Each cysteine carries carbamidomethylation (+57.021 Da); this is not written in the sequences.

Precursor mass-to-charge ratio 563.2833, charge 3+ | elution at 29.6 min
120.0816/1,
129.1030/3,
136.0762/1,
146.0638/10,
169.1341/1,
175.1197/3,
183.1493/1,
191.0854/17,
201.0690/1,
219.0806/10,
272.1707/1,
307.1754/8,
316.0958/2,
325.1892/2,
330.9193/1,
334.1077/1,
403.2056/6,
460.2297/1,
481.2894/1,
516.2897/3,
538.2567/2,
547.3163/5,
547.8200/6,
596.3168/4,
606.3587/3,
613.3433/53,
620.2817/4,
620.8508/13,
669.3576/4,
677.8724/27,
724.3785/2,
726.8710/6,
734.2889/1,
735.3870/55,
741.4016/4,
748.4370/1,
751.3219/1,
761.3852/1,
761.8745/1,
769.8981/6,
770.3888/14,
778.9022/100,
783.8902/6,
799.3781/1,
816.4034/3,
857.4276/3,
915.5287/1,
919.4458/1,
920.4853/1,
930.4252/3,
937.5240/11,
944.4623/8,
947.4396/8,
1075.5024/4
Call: MSDNFRPVQPLNNR
Match confidence: confident
Molecular formula: C71H114N24O22S
Monoisotopic mass: 1686.8260 Da
Explained intensity: 88%
Cleavages seen: 11 of 13
Organism: Homo sapiens
Stretches of unproven order: P7-V8
Fragment matches: y1 +R (175.1197); y3 +NN (403.2056); y4 +L (516.2897); y5 +P (613.3433); y5^2 (307.1754); y6 +Q (741.4016); y8 +PV (937.5240); y9^2 +R (547.3163); y10^2 +F (620.8508); y11^2 +N (677.8724); y12^2 +D (735.3870); y13^2 +S (778.9022); b2 +MS (219.0806); b3 +D (334.1077); b6 +NFR (751.3219); b8 +PV (947.4396); b9 +Q (1075.5024); b9^2 (538.2567); y5-NH3 (596.3168); y6-NH3 (724.3785); y11-NH3^2 (669.3576); y12-NH3^2 (726.8710); y13-H2O^2 (769.8981); y13-NH3^2 (770.3888); b2-H2O (201.0690); b3-H2O (316.0958); b6-NH3 (734.2889); b8-NH3 (930.4252); a2 (191.0854); a8 (919.4458); int. PVQ (325.1892); int. RPVQ (481.2894); imm(F) (120.0816); y9^2+i (547.8200)

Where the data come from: The biological material was derived from Homo sapiens. How were the ions fragmented? By HCD.